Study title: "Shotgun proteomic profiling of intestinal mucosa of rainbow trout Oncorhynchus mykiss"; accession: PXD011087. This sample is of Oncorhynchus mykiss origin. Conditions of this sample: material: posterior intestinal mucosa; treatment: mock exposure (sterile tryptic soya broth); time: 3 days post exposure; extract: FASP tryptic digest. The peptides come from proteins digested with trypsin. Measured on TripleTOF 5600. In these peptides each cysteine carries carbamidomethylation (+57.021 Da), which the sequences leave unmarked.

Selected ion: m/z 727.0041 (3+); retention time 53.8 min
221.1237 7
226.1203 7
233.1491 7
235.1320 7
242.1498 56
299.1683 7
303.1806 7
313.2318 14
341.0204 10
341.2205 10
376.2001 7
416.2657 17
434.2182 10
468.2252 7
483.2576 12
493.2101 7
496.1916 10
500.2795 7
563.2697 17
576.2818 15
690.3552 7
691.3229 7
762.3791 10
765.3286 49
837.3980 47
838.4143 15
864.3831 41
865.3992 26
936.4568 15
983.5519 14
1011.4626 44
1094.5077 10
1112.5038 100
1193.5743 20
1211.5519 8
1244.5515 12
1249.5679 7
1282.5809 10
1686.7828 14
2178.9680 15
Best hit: YPTMYSDKEQVFNCIQR
Reliability: near certain, 99%
Other possibilities: n/a
PTMs: only the fixed ones; Molecular formula: C95H143N25O30S2; Precursor mass error: +1.4 ppm; Bonds covered: 8 of 16; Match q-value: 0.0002; Measured neutral mass: 2177.990 Da; Order taken from the database: Y1-M4, S6-K8, E9-Q10, F12-N13, Q16-R17
Peak labels: 303.1806: y_2, 416.2657: y_3, 493.2101: b_4, 576.2818: y_4, 762.3791: y_12^2, 837.3980: y_6, 936.4568: y_7, 1193.5743: y_9, 1686.7828: y_13